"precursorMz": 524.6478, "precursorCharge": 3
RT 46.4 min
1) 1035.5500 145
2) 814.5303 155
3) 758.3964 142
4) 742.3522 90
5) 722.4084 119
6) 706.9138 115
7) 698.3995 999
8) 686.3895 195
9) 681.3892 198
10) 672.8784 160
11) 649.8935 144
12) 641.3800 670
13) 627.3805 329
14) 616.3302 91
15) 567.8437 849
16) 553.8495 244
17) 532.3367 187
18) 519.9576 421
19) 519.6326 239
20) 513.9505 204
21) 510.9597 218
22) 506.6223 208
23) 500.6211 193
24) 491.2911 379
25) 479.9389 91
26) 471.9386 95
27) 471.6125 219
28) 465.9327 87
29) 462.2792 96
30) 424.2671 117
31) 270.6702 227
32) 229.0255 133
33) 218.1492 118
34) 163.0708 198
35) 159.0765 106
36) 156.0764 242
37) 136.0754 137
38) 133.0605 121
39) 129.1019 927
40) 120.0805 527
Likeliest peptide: KVIRIGFPSTSPAKA
ID confidence: strong
Modifications: none
Formula: C72H122N20O19
Bond coverage: 5 of 14
Measured neutral mass: 1570.922 Da
Order taken from the database: R4-F7, P8-A13, K14-A15
Explained peaks:
F immonium: 120.0805
b9-NH3++: 491.2911
y13++: 672.8784
b7+: 814.5303
y8+: 758.3964
y14++: 722.4084
y2+: 218.1492
y12++: 616.3302

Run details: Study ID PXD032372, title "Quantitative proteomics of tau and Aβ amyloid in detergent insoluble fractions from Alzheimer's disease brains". organism=Homo sapiens. The sample: material: frontal cortex; clinical group: Alzheimer's disease. Digested with Lys-N. Fragmentation by HCD; spectra measured on Orbitrap Eclipse.